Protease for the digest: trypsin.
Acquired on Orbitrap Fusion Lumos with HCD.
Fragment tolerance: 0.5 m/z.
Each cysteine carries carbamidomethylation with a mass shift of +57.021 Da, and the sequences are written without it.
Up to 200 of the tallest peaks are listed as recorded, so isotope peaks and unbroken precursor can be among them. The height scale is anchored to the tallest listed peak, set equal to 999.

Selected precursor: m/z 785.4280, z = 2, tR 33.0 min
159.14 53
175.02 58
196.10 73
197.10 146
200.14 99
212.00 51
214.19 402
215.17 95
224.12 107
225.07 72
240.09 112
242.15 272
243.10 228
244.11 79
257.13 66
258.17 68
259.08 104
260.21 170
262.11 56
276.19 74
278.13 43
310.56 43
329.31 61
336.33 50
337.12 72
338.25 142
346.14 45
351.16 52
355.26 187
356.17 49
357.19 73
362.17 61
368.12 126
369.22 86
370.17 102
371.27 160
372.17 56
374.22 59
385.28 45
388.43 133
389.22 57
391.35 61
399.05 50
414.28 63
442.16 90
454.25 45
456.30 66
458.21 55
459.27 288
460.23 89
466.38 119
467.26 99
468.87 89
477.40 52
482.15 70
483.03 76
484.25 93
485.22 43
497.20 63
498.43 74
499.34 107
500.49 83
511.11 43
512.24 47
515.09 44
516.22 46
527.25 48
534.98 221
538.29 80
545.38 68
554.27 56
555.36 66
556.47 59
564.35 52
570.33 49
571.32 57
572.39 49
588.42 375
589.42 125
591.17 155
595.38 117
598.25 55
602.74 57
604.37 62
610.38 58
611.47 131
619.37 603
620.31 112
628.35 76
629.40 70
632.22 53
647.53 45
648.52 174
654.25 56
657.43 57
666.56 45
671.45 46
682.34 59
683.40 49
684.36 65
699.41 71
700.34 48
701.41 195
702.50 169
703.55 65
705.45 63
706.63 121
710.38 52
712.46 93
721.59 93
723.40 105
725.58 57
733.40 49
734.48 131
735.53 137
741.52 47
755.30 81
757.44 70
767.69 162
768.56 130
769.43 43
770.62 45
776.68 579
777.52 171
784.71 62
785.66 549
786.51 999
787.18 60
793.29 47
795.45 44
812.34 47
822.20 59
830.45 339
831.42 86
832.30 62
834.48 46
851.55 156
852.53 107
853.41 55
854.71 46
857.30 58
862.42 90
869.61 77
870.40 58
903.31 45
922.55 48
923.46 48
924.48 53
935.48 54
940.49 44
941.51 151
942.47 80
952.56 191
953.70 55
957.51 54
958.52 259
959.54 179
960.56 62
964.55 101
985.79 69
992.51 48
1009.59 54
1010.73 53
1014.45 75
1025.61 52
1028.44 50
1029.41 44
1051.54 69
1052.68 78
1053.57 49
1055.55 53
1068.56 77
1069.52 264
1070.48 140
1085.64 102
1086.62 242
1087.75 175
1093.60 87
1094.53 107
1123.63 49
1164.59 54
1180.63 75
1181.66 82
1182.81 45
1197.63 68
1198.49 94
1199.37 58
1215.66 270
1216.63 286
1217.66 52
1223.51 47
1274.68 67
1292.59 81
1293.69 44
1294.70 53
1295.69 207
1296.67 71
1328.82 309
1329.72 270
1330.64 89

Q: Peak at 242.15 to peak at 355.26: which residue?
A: With a residue mass of 113.08, leucine or isoleucine (L/I) matches the gap of 113.11.

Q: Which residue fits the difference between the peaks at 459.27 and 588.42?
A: The separation is 129.15, consistent with glutamate (E) at residue mass 129.04.

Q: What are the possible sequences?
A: {"QLLEQQEIEAQIK": "near certain"}

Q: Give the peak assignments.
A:
m/z 214.19: a(2)
m/z 224.12: b(2)-H2O
m/z 242.15: b(2)
m/z 260.21: y(2)
m/z 338.25: b(3)-NH3
m/z 355.26: b(3)
m/z 356.17: b(3) isotope
m/z 371.27: y(3)-NH3
m/z 372.17: y(3)-NH3 isotope
m/z 456.30: a(4)
m/z 459.27: y(4)
m/z 460.23: y(4) isotope
m/z 466.38: b(4)-H2O
m/z 484.25: b(4)
m/z 570.33: y(5)-H2O
m/z 571.32: y(5)-NH3
m/z 588.42: y(5)
m/z 589.42: y(5) isotope
m/z 595.38: b(5)-NH3
m/z 701.41: y(6)
m/z 723.40: b(6)-NH3
m/z 776.68: parent-H2O++
m/z 830.45: y(7)
m/z 831.42: y(7) isotope
m/z 940.49: y(8)-H2O
m/z 958.52: y(8)
m/z 959.54: y(8) isotope
m/z 964.55: b(8)-H2O
m/z 1086.62: y(9)
m/z 1087.75: y(9) isotope
m/z 1093.60: b(9)-H2O
m/z 1094.53: b(9)-NH3
m/z 1164.59: b(10)-H2O
m/z 1215.66: y(10)
m/z 1328.82: y(11)
m/z 1329.72: y(11) isotope